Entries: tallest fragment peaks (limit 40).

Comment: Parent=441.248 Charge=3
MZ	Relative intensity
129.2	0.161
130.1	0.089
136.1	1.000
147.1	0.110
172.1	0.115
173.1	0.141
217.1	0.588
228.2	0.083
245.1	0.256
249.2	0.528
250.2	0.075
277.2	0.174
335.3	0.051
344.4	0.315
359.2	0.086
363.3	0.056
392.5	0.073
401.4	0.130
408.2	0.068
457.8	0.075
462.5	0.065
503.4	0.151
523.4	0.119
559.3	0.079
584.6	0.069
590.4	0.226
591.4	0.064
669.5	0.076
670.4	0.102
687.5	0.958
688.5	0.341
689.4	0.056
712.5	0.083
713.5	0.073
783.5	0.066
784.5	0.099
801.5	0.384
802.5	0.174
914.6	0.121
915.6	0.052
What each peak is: y1 +K (147.1), y4 +SRI (503.4), y5 +S (590.4), y6 +P (687.5), y6^2 (344.4), y7 +N (801.5), y8 +L (914.6), y8^2 (457.8), y9^2 +M (523.4), b2 +YI (277.2), b3 +M (408.2), y1-H2O (129.2), y6-H2O (669.5), y6-NH3 (670.4), y6-H2O^2 (335.3), y7-H2O (783.5), y7-NH3 (784.5), y7-H2O^2 (392.5), a2 (249.2), y7^2 or b7-H2O^2 (401.4), imm. Y (136.1), y5+i (591.4), y6+i (688.5), y7+i (802.5), y8+i (915.6)
Possible sequences:
#1 YIMLNPSSRIK | 99%
Modifications: none
Bond coverage: 7 of 10
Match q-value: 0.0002
Protein match: DNA topoisomerase 1 (TOP1, P11387)
Residues: 426-436
Neutral mass: 1320.722 Da
Order not shown by the fragments: Y1-I2, S8-I10

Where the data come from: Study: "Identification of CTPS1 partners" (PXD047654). Species: Homo sapiens. Experimental condition: strain: HEK293T; material: cells; extract: GFP-Trap immunoprecipitate, on-bead tryptic digest. The proteins had been digested by trypsin. Instrument: Orbitrap Fusion, HCD. Expect fragment mass errors of up to 0.5 m/z.